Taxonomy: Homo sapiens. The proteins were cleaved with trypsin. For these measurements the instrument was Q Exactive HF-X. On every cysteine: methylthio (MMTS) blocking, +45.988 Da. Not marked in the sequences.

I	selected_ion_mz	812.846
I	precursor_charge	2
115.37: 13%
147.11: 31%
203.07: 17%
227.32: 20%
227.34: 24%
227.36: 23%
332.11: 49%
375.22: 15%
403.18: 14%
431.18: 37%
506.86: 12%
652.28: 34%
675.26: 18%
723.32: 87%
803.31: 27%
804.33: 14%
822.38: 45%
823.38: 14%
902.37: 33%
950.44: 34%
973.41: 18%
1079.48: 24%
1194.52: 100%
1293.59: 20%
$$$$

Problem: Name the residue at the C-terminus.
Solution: Lysine (K)

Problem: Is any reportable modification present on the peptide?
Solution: No, there is none to report.

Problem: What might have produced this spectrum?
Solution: SDEVDEQVACQEVK
How sure: high
Alternatives: none

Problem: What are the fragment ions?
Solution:
1194.52	y(10)
723.32	y(6)
332.11	b(3)
822.38	y(7)
431.18	b(4)
950.44	y(8)
652.28	y(5)
902.37	b(8)
147.11	y(1)
803.31	b(7)
1079.48	y(9)
1293.59	y(11)
973.41	b(9)
675.26	b(6)
203.07	b(2)
375.22	y(3)
403.18	y(7)-NH3^2
804.33	precursor-NH3^2

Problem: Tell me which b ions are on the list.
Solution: b2, b3, b4, b6, b7, b8 and b9.

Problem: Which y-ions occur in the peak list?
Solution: y1, y3, y5, y6, y7, y8, y9, y10 and y11.